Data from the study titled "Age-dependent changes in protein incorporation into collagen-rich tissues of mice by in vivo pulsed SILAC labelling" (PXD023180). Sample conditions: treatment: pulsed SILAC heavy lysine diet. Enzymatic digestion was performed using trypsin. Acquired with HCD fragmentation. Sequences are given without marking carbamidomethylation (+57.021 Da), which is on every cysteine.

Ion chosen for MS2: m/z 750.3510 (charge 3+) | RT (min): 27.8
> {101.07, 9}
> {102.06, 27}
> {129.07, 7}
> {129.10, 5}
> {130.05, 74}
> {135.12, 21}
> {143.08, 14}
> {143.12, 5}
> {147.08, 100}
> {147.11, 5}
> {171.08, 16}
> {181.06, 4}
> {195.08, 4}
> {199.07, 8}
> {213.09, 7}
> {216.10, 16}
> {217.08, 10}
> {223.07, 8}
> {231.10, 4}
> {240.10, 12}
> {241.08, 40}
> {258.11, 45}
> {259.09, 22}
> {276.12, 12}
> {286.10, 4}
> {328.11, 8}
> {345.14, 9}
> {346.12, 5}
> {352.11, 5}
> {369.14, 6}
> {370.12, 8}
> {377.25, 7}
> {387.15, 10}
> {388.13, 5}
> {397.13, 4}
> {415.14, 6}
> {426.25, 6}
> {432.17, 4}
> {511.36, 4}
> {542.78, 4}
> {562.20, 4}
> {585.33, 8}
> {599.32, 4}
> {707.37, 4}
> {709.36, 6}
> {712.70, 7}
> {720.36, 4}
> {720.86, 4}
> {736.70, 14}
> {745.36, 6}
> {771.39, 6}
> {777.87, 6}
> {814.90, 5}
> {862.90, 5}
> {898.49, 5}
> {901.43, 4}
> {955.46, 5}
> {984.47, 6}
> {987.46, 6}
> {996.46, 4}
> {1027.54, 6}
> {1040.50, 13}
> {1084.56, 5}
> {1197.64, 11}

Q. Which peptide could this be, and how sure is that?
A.
1) K(+6.02)LEK(+6.02)EEEEGISQESSEEEQ: 0.99

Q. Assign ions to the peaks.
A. 101.07 is Q immonium, 102.06 is E immonium, 129.07 is y1-H2O, 130.05 is y1-NH3, 147.08 is y1, 199.07 is ES-H2O internal, 216.10 is SQ internal, 217.08 is ES internal, 258.11 is y2-H2O, 259.09 is y2-NH3, 276.12 is y2, 328.11 is SEE-H2O internal, 345.14 is SQE internal, 346.12 is SEE internal, 377.25 is b3, 387.15 is y3-H2O, 388.13 is y3-NH3, 432.17 is SQES internal, 511.36 is b4, 542.78 is b9++, 599.32 is b10++, 771.39 is b13++, 814.90 is b14++, 898.49 is b7, 987.46 is b17++, 1027.54 is b8, 1084.56 is b9, 1197.64 is b10